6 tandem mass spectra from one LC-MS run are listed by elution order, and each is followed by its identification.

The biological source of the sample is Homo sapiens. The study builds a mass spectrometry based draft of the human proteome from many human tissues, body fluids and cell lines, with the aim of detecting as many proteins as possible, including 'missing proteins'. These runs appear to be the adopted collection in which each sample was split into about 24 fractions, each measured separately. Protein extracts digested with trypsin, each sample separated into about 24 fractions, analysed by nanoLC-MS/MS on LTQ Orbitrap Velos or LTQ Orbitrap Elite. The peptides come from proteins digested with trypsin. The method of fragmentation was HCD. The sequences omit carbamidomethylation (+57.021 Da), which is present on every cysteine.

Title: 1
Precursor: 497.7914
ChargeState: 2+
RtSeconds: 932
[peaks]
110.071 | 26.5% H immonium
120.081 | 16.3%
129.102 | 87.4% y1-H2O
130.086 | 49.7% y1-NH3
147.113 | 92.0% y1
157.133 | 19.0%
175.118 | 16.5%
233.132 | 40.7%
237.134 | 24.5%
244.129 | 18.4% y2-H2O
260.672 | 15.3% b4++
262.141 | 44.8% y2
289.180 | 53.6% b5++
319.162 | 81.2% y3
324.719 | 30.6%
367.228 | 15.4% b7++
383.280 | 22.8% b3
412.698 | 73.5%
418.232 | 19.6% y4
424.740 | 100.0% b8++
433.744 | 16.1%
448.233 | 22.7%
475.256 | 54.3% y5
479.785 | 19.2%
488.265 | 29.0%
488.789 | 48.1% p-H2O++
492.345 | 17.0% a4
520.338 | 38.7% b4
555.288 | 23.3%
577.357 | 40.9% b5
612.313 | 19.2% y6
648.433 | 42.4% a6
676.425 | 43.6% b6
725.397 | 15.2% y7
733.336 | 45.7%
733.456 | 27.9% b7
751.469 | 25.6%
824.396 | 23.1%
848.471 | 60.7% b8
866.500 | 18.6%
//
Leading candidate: RLLHGVGDK
Match confidence: very high

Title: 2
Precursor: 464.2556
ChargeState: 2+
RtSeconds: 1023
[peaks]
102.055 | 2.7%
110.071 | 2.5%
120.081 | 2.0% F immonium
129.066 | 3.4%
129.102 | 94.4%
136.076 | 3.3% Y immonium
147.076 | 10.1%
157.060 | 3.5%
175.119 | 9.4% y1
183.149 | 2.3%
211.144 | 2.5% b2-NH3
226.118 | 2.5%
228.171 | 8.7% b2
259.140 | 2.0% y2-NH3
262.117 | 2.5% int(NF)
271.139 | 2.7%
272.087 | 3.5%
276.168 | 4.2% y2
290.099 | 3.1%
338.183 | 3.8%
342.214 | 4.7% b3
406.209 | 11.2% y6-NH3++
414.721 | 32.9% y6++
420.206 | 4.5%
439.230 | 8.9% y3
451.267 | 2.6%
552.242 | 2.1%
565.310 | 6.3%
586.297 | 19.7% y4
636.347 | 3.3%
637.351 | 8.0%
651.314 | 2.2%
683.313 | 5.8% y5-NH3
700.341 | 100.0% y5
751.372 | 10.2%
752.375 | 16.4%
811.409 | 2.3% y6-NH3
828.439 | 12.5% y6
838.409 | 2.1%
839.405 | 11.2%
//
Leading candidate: VKNFYTR
Match confidence: very high

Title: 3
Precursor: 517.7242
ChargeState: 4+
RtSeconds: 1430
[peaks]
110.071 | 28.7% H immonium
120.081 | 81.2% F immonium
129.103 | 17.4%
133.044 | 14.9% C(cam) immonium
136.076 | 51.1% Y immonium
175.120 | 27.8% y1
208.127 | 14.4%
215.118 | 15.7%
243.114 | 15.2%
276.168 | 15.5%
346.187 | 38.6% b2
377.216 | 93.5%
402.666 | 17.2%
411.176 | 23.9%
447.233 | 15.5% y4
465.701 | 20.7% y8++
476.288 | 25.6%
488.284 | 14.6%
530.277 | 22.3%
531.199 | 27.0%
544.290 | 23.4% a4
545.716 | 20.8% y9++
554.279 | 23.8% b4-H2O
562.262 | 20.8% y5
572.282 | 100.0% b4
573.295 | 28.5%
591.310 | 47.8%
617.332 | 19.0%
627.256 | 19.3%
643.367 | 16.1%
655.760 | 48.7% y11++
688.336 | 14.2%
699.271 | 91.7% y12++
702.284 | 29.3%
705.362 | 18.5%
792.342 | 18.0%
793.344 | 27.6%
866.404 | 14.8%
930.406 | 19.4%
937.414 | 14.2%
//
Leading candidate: [Acetyl]-RFPEVSGYCHCADSQGR
Match confidence: very high

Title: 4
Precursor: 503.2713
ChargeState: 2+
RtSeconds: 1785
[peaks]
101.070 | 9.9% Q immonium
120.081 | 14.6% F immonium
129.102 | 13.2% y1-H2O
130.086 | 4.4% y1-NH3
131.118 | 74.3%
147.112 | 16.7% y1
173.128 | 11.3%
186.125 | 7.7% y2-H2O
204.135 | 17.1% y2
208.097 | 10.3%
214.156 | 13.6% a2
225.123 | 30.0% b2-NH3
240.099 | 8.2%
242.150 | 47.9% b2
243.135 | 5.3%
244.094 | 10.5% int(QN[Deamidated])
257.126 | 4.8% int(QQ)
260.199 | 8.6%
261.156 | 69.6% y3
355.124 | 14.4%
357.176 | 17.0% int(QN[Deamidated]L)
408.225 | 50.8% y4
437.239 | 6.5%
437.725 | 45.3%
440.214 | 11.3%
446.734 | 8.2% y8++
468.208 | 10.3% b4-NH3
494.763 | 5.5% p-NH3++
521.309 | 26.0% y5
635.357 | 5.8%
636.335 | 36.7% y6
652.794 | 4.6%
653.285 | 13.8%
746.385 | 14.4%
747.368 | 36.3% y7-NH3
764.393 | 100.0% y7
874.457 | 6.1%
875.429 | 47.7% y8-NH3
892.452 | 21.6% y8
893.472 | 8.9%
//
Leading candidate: LQQN[Deamidated]LFGGK
Match confidence: high
Other candidates: LQQ[Deamidated]NLFGGK (very low)
The fragments leave the site open.

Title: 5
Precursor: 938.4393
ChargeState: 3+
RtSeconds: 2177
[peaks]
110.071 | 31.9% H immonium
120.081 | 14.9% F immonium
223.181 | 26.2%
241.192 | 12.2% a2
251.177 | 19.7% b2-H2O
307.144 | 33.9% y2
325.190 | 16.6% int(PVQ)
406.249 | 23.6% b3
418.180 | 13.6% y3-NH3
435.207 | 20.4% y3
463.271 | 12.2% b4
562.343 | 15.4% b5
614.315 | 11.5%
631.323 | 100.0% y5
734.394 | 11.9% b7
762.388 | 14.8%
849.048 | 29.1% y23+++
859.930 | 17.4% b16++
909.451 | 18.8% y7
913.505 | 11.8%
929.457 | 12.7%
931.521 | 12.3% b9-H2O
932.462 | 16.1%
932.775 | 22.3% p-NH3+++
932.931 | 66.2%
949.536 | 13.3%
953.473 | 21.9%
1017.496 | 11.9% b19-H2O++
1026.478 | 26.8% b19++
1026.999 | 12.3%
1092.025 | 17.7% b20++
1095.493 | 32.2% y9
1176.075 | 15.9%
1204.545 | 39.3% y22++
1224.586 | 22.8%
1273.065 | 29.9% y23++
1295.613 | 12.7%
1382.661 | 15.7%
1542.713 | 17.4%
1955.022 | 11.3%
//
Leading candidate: [Acetyl]-LLHGVGDKSPPQCSAEGEFMPVQCK
Match confidence: high

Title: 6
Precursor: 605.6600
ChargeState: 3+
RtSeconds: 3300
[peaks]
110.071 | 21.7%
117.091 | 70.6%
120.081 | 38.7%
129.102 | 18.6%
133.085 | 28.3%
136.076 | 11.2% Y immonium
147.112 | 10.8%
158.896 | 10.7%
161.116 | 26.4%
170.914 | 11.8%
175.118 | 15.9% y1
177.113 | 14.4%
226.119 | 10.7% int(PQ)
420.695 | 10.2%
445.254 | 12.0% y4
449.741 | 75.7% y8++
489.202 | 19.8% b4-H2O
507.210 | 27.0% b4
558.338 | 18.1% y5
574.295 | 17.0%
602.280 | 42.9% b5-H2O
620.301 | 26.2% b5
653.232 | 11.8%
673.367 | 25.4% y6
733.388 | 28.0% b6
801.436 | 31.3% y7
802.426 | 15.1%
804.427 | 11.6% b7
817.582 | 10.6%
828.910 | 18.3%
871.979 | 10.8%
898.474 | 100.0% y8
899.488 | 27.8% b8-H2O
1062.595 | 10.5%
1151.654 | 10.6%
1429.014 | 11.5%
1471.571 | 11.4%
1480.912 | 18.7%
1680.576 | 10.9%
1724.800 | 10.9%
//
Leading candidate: [Acetyl]-VYDSLLALPQDLQAAR
Match confidence: very high